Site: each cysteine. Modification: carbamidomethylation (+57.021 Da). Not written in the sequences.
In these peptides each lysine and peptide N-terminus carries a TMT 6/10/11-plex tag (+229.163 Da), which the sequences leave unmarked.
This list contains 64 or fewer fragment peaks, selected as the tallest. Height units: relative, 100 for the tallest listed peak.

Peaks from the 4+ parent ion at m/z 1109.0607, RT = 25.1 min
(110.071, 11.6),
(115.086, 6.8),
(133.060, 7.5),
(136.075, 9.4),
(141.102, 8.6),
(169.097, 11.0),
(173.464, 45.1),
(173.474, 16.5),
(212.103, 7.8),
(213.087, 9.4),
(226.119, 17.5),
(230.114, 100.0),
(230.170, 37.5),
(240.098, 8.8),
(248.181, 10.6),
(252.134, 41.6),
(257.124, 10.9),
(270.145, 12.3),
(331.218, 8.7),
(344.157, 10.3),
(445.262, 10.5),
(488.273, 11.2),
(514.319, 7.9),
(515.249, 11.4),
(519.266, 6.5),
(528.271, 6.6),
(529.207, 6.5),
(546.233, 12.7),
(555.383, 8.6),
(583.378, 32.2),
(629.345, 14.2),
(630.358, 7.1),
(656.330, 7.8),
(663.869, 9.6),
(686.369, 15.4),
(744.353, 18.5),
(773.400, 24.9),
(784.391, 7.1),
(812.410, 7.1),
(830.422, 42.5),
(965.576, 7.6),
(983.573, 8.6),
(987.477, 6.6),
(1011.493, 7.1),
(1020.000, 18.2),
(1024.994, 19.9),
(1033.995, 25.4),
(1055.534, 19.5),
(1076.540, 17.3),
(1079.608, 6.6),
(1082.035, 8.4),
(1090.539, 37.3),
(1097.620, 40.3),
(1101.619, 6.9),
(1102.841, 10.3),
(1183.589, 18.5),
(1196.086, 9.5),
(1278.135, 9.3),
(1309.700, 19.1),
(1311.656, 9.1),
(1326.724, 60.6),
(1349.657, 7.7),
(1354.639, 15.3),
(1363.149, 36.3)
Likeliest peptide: TGGPSGSGPQQQQQQFSHLPNYGNPATLPQKPTTTNPN (99%)
Monoisotopic mass: 4432.2202 Da; Error: -1.5 ppm; Intensity explained: 73%; Protein match: R3H domain-containing protein (CTHT_0052000, G0SDJ4); Position in protein: 764-801; Species: Chaetomium thermophilum; Observed mass: 4432.214 Da
Fragment matches: 110.071 immonium H, 133.060 y1, 136.075 immonium Y, 141.102 int(PA-CO), 169.097 int(PA), 212.103 y2-H2O, 213.087 y2-NH3, 226.119 int(PQ), 230.114 y2, 230.170 tag ion, 252.134 int(PAT-H2O), 257.124 int(QQ), 270.145 int(PAT), 331.218 b1, 344.157 y3, 445.262 b3, 515.249 int(PTTTN), 546.233 int(PNYGN), 583.378 int(PQK), 629.345 b5, 663.869 y10++, 686.369 b6, 744.353 y7, 773.400 b7, 812.410 b8-H2O, 830.422 b8, 1024.994 b18-H2O++, 1033.995 b18++, 1055.534 b10, 1082.035 b19-NH3++, 1090.539 b19++, 1101.619 y8, 1183.589 b11, 1196.086 b21++, 1309.700 y10-NH3, 1311.656 b12, 1326.724 y10, 1354.639 b24-NH3++, 1363.149 b24++

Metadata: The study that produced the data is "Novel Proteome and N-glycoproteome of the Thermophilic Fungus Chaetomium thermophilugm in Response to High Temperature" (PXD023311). Sample organism: Thermochaetoides thermophila. Sample details: strain: CGMCC 3.17990; material: mycelium; medium: CCM medium; time: 3 days growth; temperature: 30, 50 and 55 °C mixed in one TMT set; fraction: 4. The digesting enzyme was trypsin. Mass spectrometer: Q Exactive Plus. Fragmentation method: HCD.